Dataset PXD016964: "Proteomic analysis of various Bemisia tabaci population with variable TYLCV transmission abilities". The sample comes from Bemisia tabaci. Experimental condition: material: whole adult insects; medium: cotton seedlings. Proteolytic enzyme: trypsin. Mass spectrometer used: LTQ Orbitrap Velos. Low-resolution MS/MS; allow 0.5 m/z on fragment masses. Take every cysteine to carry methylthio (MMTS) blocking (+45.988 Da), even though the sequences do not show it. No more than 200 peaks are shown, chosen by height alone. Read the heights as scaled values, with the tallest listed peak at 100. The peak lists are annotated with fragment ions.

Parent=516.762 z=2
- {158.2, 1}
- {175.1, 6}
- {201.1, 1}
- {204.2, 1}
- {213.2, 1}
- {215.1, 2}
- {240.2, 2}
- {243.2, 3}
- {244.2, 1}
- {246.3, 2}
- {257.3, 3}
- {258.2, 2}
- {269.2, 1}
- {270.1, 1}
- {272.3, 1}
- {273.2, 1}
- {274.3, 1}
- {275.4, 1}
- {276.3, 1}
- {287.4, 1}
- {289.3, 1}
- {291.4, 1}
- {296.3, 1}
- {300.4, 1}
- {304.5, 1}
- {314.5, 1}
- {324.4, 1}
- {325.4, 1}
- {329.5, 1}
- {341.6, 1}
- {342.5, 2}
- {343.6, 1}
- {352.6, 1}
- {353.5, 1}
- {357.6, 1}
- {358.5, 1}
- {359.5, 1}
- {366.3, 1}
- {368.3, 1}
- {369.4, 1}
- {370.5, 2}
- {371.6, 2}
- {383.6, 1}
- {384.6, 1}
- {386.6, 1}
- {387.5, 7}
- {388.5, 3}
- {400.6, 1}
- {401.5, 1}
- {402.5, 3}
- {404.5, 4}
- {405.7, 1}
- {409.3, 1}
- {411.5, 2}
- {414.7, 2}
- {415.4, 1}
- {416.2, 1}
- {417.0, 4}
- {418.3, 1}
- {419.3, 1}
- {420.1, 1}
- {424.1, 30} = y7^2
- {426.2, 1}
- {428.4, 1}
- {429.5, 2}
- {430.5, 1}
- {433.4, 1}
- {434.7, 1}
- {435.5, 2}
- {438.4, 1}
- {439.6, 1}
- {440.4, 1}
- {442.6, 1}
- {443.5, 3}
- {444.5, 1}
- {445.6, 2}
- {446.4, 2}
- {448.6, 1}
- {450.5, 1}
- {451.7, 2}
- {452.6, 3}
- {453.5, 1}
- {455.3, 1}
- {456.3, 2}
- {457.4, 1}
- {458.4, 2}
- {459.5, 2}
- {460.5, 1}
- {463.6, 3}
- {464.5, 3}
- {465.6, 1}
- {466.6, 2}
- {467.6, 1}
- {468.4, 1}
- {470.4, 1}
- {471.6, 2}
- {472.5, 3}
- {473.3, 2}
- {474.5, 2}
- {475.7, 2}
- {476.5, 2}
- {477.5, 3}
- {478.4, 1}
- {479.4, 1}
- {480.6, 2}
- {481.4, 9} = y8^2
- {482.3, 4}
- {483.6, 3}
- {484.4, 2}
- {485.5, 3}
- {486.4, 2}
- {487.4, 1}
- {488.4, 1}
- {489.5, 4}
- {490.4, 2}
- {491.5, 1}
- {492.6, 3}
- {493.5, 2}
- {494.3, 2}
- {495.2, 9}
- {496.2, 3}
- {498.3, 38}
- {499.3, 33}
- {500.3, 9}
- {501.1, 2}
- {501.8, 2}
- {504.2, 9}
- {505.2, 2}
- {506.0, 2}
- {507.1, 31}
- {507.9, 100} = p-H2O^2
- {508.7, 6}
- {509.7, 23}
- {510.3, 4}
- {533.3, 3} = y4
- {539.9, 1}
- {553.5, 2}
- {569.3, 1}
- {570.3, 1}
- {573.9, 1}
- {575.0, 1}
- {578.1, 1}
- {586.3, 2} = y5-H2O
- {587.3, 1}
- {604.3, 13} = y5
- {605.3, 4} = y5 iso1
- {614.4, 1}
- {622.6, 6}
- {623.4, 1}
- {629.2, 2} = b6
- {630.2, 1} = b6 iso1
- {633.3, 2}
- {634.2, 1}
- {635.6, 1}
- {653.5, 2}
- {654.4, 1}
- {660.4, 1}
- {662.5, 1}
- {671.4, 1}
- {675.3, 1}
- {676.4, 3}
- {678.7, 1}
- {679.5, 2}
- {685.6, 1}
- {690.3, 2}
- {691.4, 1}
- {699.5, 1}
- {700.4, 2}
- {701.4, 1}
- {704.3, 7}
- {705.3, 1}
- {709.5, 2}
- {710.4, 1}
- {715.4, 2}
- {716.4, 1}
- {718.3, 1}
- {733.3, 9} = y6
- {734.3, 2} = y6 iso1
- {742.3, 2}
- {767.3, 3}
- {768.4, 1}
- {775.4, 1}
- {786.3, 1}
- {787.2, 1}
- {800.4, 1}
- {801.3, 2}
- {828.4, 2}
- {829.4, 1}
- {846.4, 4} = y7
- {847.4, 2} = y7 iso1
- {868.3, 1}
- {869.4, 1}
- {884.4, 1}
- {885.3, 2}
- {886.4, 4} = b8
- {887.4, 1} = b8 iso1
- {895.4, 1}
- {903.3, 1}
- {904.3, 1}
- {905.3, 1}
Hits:
1) ADLEAEKEK - 0.99
Chemical formula: C43H73N11O18; Theoretical neutral mass: 1031.5135 Da; Cleavages seen: 7 of 8; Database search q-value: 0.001; Species: Bemisia tabaci; Residues whose order the peaks leave open: K7-E8